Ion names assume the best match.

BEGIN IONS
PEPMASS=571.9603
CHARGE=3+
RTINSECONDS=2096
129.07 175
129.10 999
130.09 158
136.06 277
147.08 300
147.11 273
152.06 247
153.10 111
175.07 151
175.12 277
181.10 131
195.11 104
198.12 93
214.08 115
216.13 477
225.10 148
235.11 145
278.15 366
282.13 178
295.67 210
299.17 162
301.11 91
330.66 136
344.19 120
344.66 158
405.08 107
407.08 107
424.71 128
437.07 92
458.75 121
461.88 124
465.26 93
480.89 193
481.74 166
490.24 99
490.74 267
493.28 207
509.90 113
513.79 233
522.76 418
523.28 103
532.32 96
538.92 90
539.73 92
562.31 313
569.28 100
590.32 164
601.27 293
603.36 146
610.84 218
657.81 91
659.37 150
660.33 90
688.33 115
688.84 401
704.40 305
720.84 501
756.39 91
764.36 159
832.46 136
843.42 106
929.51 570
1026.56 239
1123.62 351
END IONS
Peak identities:
929.51	y8
216.13	b2
1123.62	y10
562.31	y10^2
704.40	y6
175.12	y1
1026.56	y9
610.84	y11^2
295.67	b6-98^2
493.28	b5-98
299.17	b3-98
344.66	b6^2
659.37	y12^2
603.36	y5
832.46	y7
344.19	b7-98^2
532.32	y4
198.12	b2-18
465.26	y8^2
Putative peptide: SKT(ph)PPPPPQTAQTKR
How sure: possible, 55%
Next best: S(ph)KTPPPPPQTAQTKR (possible, 45%)
Measured neutral mass: 1712.859 Da

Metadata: The study's record names Macaca mulatta and Rattus norvegicus. Sample conditions: material: dorsolateral prefrontal cortex; time: 25.3 years of age; age group: aged; extract: heat-stable fraction, TiO2 phosphopeptide enrichment. The peptides result from digestion with trypsin. Data acquired on Q Exactive.